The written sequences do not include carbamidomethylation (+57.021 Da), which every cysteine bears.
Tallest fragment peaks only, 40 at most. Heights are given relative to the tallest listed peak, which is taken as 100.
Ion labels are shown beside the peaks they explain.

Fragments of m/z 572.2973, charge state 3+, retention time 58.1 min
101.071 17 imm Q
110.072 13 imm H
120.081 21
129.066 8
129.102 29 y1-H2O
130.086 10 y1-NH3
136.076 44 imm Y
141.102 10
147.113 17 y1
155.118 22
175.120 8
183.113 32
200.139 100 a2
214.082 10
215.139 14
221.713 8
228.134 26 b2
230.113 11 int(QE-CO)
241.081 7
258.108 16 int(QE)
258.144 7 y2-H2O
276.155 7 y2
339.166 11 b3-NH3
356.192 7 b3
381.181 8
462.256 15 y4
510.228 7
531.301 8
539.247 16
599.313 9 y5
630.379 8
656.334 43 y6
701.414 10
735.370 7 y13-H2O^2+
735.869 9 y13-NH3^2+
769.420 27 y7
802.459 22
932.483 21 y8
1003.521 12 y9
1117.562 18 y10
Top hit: NLQEINAYIGHSVEK
Reliability: almost certain
Chemical formula: C75H119N21O25; Error: +0.9 ppm; Cleavages seen: 11 of 14; Protein: Cytochrome P450 2B6 (CYP2B6, P20813); Protein positions: 237-251; Measured neutral mass: 1713.870 Da; Order taken from the database: N1-L2, E4-I5, S12-V13

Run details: Organism: Homo sapiens. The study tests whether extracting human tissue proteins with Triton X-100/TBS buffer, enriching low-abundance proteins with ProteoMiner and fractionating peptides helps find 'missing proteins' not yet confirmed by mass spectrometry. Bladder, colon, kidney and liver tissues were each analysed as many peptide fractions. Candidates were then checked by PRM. Conditions of this sample: material: liver tissue; method: LC-MS/MS, Q Exactive HF. enzyme=trypsin. Fragmentation technique: HCD.